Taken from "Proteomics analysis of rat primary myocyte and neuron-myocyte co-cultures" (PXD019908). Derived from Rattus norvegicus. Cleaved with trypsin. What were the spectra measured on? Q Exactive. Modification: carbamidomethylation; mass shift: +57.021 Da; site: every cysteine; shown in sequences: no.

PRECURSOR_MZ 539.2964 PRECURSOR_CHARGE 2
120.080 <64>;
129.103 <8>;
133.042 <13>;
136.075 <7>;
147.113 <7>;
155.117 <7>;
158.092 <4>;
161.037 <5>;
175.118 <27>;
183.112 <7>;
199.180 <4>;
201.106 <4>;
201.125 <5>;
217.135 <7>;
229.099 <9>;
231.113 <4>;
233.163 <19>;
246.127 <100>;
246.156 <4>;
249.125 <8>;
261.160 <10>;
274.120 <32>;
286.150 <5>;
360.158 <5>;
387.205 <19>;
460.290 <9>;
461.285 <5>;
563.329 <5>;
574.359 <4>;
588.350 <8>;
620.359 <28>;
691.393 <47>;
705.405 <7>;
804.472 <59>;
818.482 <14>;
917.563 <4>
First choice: CLLAGLFQR - confident
Formula: C48H80N14O12S
Intensity explained: 76%
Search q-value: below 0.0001
From protein: Lysophosphatidic acid phosphatase type 6 (Acp6, F6Q1U6)
Protein positions: 163-171
Species: Rattus norvegicus
Interpreted peaks:
120.080 <64> = Imm-F;
129.103 <8> = ?;
133.042 <13> = a1;
136.075 <7> = ?;
147.113 <7> = ?;
155.117 <7> = ?;
158.092 <4> = y1-NH3;
161.037 <5> = ?;
175.118 <27> = y1;
183.112 <7> = ?;
199.180 <4> = ?;
201.106 <4> = ?;
201.125 <5> = ?;
217.135 <7> = ?;
229.099 <9> = ?;
231.113 <4> = ?;
233.163 <19> = int. LF-CO;
246.127 <100> = a2;
246.156 <4> = ?;
249.125 <8> = ?;
261.160 <10> = int. LF;
274.120 <32> = b2;
286.150 <5> = y2-NH3;
360.158 <5> = ?;
387.205 <19> = b3;
460.290 <9> = ?;
461.285 <5> = ?;
563.329 <5> = y4;
574.359 <4> = ?;
588.350 <8> = ?;
620.359 <28> = y5;
691.393 <47> = y6;
705.405 <7> = ?;
804.472 <59> = y7;
818.482 <14> = ?;
917.563 <4> = y8